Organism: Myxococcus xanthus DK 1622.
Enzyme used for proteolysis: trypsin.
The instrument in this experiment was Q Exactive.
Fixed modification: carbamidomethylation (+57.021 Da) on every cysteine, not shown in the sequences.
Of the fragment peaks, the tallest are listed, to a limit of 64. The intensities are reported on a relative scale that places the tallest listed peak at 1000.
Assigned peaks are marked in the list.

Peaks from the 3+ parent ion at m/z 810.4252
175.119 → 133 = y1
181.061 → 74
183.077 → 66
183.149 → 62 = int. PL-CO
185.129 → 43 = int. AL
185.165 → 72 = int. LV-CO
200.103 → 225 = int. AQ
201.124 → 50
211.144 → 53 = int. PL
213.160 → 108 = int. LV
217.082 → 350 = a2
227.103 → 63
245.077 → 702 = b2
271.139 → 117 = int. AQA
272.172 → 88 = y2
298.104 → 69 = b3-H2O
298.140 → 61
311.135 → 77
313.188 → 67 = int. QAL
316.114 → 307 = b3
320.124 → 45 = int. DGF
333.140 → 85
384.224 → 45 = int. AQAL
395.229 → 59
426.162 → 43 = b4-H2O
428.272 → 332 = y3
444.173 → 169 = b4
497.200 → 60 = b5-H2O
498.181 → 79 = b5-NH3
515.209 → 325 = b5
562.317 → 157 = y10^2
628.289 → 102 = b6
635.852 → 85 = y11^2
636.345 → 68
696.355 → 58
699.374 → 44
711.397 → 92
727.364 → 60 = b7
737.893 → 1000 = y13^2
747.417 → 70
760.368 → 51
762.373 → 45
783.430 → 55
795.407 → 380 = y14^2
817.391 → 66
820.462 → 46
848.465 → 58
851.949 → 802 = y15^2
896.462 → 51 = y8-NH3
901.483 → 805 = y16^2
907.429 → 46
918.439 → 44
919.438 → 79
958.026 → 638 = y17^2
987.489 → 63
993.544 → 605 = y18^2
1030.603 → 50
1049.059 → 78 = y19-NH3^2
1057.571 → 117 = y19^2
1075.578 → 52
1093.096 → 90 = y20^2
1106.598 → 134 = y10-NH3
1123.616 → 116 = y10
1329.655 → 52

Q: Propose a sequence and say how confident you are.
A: DEAQALVLDGFFPLTTPADRPR (prob. 90%)

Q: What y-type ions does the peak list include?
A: y1, y2, y3, y10, y11, y13, y14, y15, y16, y17, y18, y19 and y20.

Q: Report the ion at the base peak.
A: m/z 737.893 is due to y13^2, that is, the last 13 residues (GFFPLTTPADRPR), charge 2+.

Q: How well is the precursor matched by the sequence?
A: The theoretical m/z is 810.4202, which gives an error of +6.2 ppm.

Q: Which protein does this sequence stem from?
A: Heat shock protein 70 family protein (MXAN_5323, Q1D1K0), residues 326 to 347.